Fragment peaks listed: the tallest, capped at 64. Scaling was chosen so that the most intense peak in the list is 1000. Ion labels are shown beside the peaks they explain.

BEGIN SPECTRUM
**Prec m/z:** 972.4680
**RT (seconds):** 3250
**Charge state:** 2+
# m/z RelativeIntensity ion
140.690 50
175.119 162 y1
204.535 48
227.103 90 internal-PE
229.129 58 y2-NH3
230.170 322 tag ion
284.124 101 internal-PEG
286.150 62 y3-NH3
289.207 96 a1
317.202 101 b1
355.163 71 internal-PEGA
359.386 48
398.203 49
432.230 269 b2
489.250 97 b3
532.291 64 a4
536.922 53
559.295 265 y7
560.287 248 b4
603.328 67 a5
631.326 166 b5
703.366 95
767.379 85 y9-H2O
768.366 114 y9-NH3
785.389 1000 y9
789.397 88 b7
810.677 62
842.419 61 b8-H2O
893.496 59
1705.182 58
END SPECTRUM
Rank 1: [TMT6plex]-SDGAAASASPDPEGAAGGAR
Estimated confidence: probable
PTMs: a TMT 6/10/11-plex tag on the N-terminus
Formula: C75[13C]4H127N24[15N]O32
Theoretical neutral mass: 1942.9184 Da
Intensity explained: 87%
Bond coverage: 9 of 19
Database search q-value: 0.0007
Protein match: XK-related protein 7 (XKR7, Q5GH72)
Measured neutral mass: 1942.921 Da

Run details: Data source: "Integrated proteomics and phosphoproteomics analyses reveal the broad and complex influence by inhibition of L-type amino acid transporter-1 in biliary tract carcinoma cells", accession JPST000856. Sample from Homo sapiens. The digesting enzyme was trypsin. Acquisition was done on Q Exactive.